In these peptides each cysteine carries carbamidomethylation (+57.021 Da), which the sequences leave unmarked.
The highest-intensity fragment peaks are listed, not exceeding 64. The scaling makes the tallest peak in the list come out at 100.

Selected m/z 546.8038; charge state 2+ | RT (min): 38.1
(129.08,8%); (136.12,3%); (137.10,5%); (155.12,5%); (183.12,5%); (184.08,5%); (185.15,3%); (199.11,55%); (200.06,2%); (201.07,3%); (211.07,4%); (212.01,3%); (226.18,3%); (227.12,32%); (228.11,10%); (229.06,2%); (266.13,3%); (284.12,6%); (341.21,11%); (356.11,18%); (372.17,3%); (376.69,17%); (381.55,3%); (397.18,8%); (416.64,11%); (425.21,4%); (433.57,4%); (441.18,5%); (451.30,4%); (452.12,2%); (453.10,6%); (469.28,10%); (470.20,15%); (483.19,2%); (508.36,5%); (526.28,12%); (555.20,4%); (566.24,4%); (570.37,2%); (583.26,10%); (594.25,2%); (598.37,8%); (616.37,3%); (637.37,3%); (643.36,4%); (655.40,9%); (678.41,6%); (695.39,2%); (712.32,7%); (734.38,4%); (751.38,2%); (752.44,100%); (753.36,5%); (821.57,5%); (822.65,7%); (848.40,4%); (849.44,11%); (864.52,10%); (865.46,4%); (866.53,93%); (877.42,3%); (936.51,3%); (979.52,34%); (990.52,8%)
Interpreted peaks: 155.12 -> y1 +K[Label:13C(6)15N(2)]; 284.12 -> y2 +E; 397.18 -> y3 +I; 526.28 -> y4 +E; 655.40 -> y5 +E; 752.44 -> y6 +P; 376.69 -> y6^2; 866.53 -> y7 +N; 979.52 -> y8 +L; 227.12 -> b2 +IL; 341.21 -> b3 +N; 137.10 -> y1-H2O; 266.13 -> y2-H2O; 508.36 -> y4-H2O; 637.37 -> y5-H2O; 734.38 -> y6-H2O; 848.40 -> y7-H2O; 849.44 -> y7-NH3; 678.41 -> b6-H2O; 199.11 -> a2; 753.36 -> y6 isotope
Candidates, best first:
1) ILNPEEIEK[Label:13C(6)15N(2)] 0.99
Mods: a heavy SILAC label on K9 | Calculated monoisotopic mass: 1091.5954 Da | Explained intensity: 65% | Measured neutral mass: 1091.593 Da

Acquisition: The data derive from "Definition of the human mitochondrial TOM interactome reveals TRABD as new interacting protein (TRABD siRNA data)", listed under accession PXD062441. Sample: Homo sapiens. For digestion, trypsin was used. Spectra were recorded on Orbitrap Ascend using HCD fragmentation. Fragment m/z values are accurate only to about 0.5.